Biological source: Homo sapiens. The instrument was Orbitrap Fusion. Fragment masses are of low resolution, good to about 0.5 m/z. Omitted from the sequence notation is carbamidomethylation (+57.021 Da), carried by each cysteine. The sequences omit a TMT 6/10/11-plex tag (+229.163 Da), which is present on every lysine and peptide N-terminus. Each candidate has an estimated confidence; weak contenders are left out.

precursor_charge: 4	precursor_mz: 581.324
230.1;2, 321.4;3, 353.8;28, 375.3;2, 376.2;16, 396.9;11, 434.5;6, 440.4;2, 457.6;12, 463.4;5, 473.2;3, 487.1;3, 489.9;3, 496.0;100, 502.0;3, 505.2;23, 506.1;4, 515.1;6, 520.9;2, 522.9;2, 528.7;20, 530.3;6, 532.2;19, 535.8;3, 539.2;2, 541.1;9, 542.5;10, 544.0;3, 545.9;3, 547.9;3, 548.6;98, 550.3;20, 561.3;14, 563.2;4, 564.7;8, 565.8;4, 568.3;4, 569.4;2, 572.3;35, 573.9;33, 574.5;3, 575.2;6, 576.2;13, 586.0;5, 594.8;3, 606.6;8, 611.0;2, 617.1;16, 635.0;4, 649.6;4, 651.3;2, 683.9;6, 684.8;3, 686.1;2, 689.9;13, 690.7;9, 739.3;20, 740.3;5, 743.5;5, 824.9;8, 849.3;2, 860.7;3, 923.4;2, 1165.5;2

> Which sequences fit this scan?
* KKDELS[+79.9663]DYAEK (secure, 99%)

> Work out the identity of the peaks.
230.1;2 unknown, 321.4;3 unknown, 353.8;28 unknown, 375.3;2 unknown, 376.2;16 y(1), 396.9;11 unknown, 434.5;6 unknown, 440.4;2 unknown, 457.6;12 unknown, 463.4;5 unknown, 473.2;3 unknown, 487.1;3 y(2)-H2O, 489.9;3 unknown, 496.0;100 b(7)-H3PO4^3, 502.0;3 unknown, 505.2;23 y(2), 506.1;4 y(2)+i, 515.1;6 unknown, 520.9;2 unknown, 522.9;2 unknown, 528.7;20 b(7)^3, 530.3;6 b(3)^2, 532.2;19 unknown, 535.8;3 unknown, 539.2;2 unknown, 541.1;9 unknown, 542.5;10 unknown, 544.0;3 unknown, 545.9;3 unknown, 547.9;3 unknown, 548.6;98 unknown, 550.3;20 unknown, 561.3;14 unknown, 563.2;4 unknown, 564.7;8 unknown, 565.8;4 unknown, 568.3;4 unknown, 569.4;2 unknown, 572.3;35 unknown, 573.9;33 b(9)-H3PO4^3, 574.5;3 unknown, 575.2;6 unknown, 576.2;13 y(3), 586.0;5 unknown, 594.8;3 unknown, 606.6;8 unknown, 611.0;2 unknown, 617.1;16 b(10)-H3PO4^3, 635.0;4 unknown, 649.6;4 unknown, 651.3;2 b(5)^2, 683.9;6 unknown, 684.8;3 unknown, 686.1;2 b(6)-H3PO4^2, 689.9;13 y(9)^2, 690.7;9 unknown, 739.3;20 y(4), 740.3;5 y(4)+i, 743.5;5 b(7)-H3PO4^2, 824.9;8 b(8)-H3PO4^2, 849.3;2 unknown, 860.7;3 b(9)-H3PO4^2, 923.4;2 y(6)-H3PO4, 1165.5;2 y(8)-H3PO4

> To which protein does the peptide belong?
Transcriptional regulator ATRX (ATRX, P46100), residues 1056 to 1066.

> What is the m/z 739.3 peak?
The ion observed at m/z 739.3 is y(4). It represents the last 4 residues (YAEK), charge 1+.

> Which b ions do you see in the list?
b3, b5 and b7.